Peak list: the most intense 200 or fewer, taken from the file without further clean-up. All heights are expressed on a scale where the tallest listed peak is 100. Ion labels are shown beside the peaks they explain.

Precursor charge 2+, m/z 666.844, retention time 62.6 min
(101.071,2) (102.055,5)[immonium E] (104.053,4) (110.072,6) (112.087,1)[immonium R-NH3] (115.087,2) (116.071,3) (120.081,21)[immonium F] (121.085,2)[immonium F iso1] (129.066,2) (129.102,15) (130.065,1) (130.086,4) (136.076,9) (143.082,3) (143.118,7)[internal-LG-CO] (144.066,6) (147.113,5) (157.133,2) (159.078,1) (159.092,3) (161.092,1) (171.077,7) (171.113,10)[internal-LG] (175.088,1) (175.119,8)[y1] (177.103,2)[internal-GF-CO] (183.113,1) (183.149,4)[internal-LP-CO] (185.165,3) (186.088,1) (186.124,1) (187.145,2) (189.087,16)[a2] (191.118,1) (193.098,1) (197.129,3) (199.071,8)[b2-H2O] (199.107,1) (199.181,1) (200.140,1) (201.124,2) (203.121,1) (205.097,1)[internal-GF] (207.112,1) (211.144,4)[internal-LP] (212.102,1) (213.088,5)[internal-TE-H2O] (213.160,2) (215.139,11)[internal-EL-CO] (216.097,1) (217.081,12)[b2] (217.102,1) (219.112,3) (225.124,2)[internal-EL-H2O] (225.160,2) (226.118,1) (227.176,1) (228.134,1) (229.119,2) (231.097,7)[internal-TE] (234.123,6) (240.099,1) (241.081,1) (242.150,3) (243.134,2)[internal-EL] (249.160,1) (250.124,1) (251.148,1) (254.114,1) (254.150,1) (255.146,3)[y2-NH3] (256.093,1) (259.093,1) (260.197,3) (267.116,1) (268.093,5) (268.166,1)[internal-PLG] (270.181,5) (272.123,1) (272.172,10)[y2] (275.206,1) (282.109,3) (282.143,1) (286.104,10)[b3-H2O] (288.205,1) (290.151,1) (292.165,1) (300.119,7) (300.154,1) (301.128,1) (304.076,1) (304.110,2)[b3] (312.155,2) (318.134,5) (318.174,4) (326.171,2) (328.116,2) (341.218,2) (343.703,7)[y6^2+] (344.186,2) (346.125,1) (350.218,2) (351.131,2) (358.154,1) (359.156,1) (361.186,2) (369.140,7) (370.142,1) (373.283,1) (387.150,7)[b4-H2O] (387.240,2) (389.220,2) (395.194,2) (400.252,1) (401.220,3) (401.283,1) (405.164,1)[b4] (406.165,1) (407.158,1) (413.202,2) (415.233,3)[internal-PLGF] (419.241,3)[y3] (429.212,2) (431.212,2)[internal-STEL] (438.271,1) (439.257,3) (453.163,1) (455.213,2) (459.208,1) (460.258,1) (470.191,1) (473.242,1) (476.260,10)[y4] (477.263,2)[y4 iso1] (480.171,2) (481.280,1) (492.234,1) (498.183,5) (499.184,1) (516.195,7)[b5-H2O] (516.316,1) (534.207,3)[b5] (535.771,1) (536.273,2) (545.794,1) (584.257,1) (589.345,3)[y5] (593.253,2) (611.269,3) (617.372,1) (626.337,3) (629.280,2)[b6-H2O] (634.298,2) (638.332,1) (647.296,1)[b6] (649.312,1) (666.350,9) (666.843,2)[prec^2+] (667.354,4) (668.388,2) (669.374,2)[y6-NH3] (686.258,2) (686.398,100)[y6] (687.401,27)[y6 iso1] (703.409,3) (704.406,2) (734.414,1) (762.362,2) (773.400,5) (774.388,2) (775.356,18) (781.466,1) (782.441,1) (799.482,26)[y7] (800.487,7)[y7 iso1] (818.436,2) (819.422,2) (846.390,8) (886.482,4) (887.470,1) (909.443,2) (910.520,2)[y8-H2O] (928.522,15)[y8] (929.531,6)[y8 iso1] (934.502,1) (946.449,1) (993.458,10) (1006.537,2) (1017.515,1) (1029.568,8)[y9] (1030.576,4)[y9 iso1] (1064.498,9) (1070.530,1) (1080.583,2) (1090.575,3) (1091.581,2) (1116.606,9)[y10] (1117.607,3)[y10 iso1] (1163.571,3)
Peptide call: DTSTELPLGFPR (prob. 99%)
Mods: none; Formula: C59H93N15O20; Calculated monoisotopic mass: 1331.6721 Da; Intensity explained: 53%; Backbone bonds with an ion: 10 of 11; Residues the ladder does not order: D1-T2

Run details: Taxon: Maribacter sp. MAR_2009_72. Conditions of this sample: strain: MAR_2009_72 (DSM 29384); material: cells; medium: HaHa_100V with 0.3 g/L casamino acids; treatment: galactose; dose: 2 g/L; time: harvest at OD600 0.25. The sample was digested using trypsin. Fragmentation by HCD; spectra measured on Q Exactive HF.